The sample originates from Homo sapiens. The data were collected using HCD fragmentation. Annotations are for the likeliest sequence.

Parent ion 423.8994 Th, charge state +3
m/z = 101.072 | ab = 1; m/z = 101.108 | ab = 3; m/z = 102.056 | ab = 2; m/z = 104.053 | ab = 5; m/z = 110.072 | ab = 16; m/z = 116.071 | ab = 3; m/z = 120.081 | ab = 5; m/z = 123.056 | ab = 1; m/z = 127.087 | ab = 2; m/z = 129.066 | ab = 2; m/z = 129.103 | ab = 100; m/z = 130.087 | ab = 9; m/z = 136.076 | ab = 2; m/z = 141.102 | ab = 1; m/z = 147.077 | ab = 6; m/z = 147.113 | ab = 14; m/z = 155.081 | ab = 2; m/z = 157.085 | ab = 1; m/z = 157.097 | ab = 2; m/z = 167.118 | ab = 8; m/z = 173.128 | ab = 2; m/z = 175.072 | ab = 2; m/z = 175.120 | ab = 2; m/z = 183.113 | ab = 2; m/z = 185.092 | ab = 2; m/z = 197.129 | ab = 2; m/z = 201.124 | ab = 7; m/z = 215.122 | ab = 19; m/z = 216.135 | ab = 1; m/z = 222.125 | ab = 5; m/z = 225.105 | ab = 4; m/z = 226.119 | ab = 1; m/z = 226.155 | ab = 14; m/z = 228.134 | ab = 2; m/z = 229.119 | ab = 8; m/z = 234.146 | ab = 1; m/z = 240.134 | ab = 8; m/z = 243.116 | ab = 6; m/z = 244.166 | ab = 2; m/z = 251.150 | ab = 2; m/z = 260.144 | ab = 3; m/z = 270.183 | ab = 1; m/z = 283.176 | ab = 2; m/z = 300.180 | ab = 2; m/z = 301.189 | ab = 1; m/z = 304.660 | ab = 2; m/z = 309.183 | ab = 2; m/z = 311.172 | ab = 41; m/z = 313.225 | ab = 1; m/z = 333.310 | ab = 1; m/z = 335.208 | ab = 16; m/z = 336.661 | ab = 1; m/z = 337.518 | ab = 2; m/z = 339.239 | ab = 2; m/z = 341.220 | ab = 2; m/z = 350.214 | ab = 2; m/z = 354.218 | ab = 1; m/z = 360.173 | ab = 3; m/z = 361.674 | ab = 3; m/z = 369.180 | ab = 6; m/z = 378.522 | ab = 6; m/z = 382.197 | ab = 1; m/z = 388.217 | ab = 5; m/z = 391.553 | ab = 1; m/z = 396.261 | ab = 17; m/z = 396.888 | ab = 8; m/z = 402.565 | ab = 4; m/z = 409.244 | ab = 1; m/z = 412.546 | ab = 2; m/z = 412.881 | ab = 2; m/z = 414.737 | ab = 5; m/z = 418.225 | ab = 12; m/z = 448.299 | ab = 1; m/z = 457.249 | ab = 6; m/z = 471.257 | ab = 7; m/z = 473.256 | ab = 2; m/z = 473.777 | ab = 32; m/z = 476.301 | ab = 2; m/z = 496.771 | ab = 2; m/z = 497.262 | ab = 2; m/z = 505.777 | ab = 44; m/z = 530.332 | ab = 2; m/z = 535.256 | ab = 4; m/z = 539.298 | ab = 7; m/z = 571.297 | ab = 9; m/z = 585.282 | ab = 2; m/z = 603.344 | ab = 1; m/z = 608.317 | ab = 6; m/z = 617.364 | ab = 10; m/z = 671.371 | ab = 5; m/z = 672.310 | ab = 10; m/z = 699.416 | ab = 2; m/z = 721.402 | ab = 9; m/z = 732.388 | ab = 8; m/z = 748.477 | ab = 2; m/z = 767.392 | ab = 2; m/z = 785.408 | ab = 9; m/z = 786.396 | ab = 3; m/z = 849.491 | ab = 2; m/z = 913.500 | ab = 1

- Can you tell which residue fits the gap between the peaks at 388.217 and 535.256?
  Gap of 147.039 observed, consistent with residue mass 147.035 for methionine (M) with oxidation.

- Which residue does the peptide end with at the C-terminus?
  K, that is, lysine.

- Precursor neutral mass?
  1268.676 Da, obtained as 3 × (m/z − 1.00728).

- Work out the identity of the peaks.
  {"y1 +K": 147.113, "y2 +P": 244.166, "y3 +G": 301.189, "y4 +S": 388.217, "y5 +M[+15.9949]": 535.256, "y6 +H": 672.310, "y6++": 336.661, "y7 +I": 785.408, "y8 +K": 913.500, "y8++": 457.249, "y9++ +P": 505.777, "y9+++": 337.518, "y10++ +M": 571.297, "b2 +KM": 260.144, "y1-H2O": 129.103, "y1-NH3": 130.087, "y2-H2O": 226.155, "y3-H2O": 283.176, "y5-CH4SO": 471.257, "y6-CH4SO": 608.317, "y6-CH4SO++": 304.660, "y7-CH4SO": 721.402, "y7-H2O": 767.392, "y8-CH4SO": 849.491, "y9-CH4SO++": 473.777, "y9-H2O++": 496.771, "y9-NH3++": 497.262, "y10-CH4SO++": 539.298, "b2-NH3": 243.116, "b4-H2O++": 234.146, "a1": 101.108, "parent-CH4SO+++": 402.565, "parent-NH3+++": 418.225, "PKI internal": 339.239, "PKIH internal": 476.301, "M immonium": 104.053, "H immonium": 110.072}

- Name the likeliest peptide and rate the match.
  KMPKIHM[+15.9949]SGPK (prob. 99%)